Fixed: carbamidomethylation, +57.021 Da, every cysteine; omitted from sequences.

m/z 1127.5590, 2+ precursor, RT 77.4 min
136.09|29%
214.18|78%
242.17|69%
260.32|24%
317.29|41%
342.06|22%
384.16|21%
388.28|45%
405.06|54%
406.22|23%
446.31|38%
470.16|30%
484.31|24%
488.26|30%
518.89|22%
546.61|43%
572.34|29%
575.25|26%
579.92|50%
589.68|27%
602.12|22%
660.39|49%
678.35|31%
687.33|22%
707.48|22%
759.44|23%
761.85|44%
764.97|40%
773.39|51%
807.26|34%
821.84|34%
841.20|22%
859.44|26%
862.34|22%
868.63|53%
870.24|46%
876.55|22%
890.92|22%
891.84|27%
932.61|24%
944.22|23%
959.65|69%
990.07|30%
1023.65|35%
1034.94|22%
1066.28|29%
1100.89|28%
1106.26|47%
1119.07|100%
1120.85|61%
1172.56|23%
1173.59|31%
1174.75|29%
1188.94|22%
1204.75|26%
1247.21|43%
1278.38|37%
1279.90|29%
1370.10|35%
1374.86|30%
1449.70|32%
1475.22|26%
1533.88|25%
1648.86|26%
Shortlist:
  QLYTTN(+0.98)GTSNDVSVIDVEGLK [0.55]
  QLYTTNGTSN(+0.98)DVSVIDVEGLK [0.40]
Observed mass: 2253.103 Da
Fragment matches (top candidate): imm Y 136.09, a2 214.18, b2 242.17, y2 260.32, y3 317.29, b3-NH3 388.28, y4 446.31, b4-H2O 488.26, y6 660.39, y7 773.39, b8-H2O 862.34, y9 959.65, y11 1173.59, y13 1374.86

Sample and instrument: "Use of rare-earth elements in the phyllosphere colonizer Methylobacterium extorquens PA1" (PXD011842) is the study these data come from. The material is from Methylorubrum extorquens PA1. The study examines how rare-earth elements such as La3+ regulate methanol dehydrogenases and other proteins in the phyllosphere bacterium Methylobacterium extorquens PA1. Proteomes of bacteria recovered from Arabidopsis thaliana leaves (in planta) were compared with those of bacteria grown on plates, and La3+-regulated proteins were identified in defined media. Experimental condition: strain: PA1; material: bacterial cells. Proteolysis: trypsin. Setup: Orbitrap Fusion, HCD. Fragment tolerance: 0.5 m/z.